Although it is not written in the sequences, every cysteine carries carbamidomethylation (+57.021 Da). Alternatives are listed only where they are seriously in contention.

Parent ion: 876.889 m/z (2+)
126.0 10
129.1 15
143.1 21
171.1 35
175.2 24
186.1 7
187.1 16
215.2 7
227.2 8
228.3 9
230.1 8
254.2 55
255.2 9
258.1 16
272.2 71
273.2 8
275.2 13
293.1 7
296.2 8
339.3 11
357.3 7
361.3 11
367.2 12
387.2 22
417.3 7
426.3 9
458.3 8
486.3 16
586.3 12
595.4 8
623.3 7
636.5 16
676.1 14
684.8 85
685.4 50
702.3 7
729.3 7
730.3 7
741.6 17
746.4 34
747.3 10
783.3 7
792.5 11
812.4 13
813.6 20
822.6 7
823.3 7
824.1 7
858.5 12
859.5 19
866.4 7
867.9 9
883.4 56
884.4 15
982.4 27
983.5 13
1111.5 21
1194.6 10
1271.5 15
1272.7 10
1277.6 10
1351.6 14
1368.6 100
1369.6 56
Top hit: AVTLPCEVHCCGGHR (99%)
Elemental formula: C70H113N25O22S3
Explained intensity: 64%
Bond coverage: 11 of 14
Taxon: Exaiptasia diaphana
Order taken from the database: A1-V2, G12-H14
Peak annotations:
- 175.2: y1
- 426.3: y4
- 586.3: y5
- 746.4: y6
- 883.4: y7
- 982.4: y8
- 1111.5: y9
- 1271.5: y10
- 636.5: y10 2+
- 1368.6: y11
- 684.8: y11 2+
- 741.6: y12 2+
- 171.1: b2
- 272.2: b3
- 729.3: y6-NH3
- 866.4: y7-NH3
- 1351.6: y11-NH3
- 254.2: b3-H2O
- 367.2: b4-H2O
- 143.1: a2
- 357.3: a4
- 867.9: precursor-H2O 2+
- 747.3: y6 isotope
- 884.4: y7 isotope
- 983.5: y8 isotope
- 1272.7: y10 isotope
- 1369.6: y11 isotope

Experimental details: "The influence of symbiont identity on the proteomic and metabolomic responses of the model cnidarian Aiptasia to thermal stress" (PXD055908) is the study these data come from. Organism of origin: Exaiptasia diaphana. The protein sample was treated with trypsin for digestion. Mass spectrometer Orbitrap Fusion Lumos, fragmentation HCD. Fragment tolerance: 0.5 m/z.